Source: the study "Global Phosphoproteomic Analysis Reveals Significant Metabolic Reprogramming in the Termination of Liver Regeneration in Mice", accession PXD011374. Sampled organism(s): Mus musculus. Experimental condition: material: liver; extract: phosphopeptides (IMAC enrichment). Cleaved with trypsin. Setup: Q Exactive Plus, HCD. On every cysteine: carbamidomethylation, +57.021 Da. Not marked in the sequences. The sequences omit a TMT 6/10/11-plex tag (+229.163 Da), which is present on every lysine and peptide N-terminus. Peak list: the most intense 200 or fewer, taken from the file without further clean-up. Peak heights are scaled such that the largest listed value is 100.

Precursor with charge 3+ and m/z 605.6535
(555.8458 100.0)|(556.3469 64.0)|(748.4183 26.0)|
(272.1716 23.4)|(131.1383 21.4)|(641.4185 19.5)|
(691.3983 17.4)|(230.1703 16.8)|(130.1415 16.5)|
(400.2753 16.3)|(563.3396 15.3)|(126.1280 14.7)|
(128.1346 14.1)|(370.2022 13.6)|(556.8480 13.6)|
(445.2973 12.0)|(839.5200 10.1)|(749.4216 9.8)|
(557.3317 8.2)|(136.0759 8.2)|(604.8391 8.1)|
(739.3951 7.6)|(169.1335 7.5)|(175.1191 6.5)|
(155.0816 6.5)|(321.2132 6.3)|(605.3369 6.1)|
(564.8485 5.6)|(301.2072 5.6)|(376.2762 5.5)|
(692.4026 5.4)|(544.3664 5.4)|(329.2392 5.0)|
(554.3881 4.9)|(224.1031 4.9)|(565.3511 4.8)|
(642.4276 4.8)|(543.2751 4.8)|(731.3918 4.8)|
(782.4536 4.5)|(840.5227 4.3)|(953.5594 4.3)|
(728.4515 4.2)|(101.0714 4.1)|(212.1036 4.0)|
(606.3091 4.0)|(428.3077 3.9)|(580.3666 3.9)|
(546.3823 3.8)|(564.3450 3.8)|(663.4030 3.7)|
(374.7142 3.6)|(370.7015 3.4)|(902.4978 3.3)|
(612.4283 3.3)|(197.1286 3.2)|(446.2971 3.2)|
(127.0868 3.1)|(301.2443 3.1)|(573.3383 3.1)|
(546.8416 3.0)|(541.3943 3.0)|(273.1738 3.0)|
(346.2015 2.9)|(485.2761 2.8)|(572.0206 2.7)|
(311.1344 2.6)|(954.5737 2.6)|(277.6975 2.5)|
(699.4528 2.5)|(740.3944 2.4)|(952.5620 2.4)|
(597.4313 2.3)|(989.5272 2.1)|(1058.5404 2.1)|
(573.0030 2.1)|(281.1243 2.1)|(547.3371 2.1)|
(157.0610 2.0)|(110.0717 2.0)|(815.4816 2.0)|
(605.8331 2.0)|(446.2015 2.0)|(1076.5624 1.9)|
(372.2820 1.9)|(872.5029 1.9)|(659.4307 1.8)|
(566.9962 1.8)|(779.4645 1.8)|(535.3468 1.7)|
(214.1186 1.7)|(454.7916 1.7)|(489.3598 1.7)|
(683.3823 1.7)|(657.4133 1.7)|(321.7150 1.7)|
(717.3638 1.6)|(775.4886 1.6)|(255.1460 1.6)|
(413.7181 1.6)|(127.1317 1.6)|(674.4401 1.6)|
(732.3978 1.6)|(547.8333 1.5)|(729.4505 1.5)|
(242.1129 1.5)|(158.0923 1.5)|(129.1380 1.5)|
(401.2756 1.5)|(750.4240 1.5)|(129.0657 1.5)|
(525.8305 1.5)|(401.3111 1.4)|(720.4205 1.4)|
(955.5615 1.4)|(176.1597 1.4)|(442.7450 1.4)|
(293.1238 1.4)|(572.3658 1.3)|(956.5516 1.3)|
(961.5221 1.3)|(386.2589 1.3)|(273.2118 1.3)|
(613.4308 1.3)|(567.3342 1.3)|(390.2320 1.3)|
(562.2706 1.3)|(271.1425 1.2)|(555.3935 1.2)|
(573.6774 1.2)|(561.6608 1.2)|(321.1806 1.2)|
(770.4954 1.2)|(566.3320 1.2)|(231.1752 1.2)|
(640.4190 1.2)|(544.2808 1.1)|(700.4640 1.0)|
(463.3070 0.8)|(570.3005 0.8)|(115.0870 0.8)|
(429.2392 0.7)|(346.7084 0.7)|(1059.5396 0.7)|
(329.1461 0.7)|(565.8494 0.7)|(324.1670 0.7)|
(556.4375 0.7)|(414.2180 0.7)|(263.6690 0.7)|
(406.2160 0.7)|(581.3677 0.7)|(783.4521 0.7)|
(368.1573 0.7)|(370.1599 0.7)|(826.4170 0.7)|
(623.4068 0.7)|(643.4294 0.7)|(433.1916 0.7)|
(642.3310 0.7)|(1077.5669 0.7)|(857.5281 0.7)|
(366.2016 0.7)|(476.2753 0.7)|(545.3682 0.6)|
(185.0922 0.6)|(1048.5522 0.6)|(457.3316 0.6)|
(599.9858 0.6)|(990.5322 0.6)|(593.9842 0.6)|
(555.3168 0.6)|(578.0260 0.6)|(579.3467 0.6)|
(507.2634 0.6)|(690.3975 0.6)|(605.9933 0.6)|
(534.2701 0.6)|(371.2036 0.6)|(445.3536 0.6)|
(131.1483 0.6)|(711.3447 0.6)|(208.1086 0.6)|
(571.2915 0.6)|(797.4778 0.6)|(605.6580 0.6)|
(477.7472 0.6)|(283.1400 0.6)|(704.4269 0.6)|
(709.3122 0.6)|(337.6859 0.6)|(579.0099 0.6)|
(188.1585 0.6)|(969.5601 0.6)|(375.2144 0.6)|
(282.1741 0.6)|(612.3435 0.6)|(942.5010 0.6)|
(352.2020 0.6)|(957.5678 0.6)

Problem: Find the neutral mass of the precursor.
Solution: 1813.939 Da, found by subtracting 1.00728 from the m/z and multiplying the difference by 3.

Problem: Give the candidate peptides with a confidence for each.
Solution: AVYQGPGSSPVKS[Phospho]
ID confidence: 99%

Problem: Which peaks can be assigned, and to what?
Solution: 543.2751 y2 +KS[Phospho] | 739.3951 y4 +PV | 370.2022 y4 2+ | 413.7181 y5 2+ +S | 534.2701 y8 2+ +PGS | 301.2072 b1 +A | 400.2753 b2 +V | 563.3396 b3 +Y | 691.3983 b4 +Q | 748.4183 b5 +G | 902.4978 b7 +PG | 989.5272 b8 +S | 1076.5624 b9 +S | 815.4816 b12 2+ +PVK | 445.2973 y2-H3PO4 | 544.3664 y3-H3PO4 | 641.4185 y4-H3PO4 | 321.2132 y4-H3PO4 2+ | 728.4515 y5-H3PO4 | 872.5029 y7-H3PO4 | 969.5601 y8-H3PO4 | 485.2761 y8-H3PO4 2+ | 731.3918 b5-NH3 | 1058.5404 b9-H2O | 273.2118 a1 | 372.2820 a2 | 535.3468 a3 | 663.4030 a4 | 720.4205 a5 | 573.0030 p-H3PO4 3+ | 599.9858 p-NH3 3+ | 605.6580 p 3+ | 212.1036 internal-GPG | 224.1031 internal-PGS-H2O | 242.1129 internal-PGS | 283.1400 internal-QGP | 329.1461 internal-PGSS | 446.2015 internal-YQGP | 554.3881 internal-PVK | 101.0714 imm Q | 136.0759 imm Y | 230.1703 cleaved tag | 126.1280 reporter ion | 127.1317 reporter ion | 128.1346 reporter ion | 129.1380 reporter ion | 130.1415 reporter ion | 131.1383 reporter ion | 131.1483 reporter ion | 231.1752 cleaved tag isotope | 321.7150 y4-H3PO4 2+ isotope | 370.7015 y4 2+ isotope | 371.2036 y4 2+ 2nd isotope | 401.2756 b2 isotope | 414.2180 y5 2+ isotope | 446.2971 y2-H3PO4 isotope | 544.2808 y2 isotope | 545.3682 y3-H3PO4 isotope | 555.3935 internal-PVK isotope | 564.3450 b3 isotope | 573.3383 p-H3PO4 3+ isotope | 573.6774 p-H3PO4 3+ 2nd isotope | 605.9933 p 3+ isotope | 642.4276 y4-H3PO4 isotope | 643.4294 y4-H3PO4 2nd isotope | 692.4026 b4 isotope | 729.4505 y5-H3PO4 isotope | 732.3978 b5-NH3 isotope | 740.3944 y4 isotope | 749.4216 b5 isotope | 750.4240 b5 2nd isotope | 990.5322 b8 isotope | 1059.5396 b9-H2O isotope | 1077.5669 b9 isotope

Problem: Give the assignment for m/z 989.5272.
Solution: For m/z 989.5272, the assignment is b8: the first 8 residues (AVYQGPGS), charge 1+.

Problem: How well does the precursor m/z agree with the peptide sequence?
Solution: A theoretical m/z of 605.6533 puts the error at +0.3 ppm.

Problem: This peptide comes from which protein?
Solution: Catechol O-methyltransferase (Comt, O88587), residues 253 to 265.

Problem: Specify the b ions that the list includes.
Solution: b1, b2, b3, b4, b5, b7, b8, b9 and b12.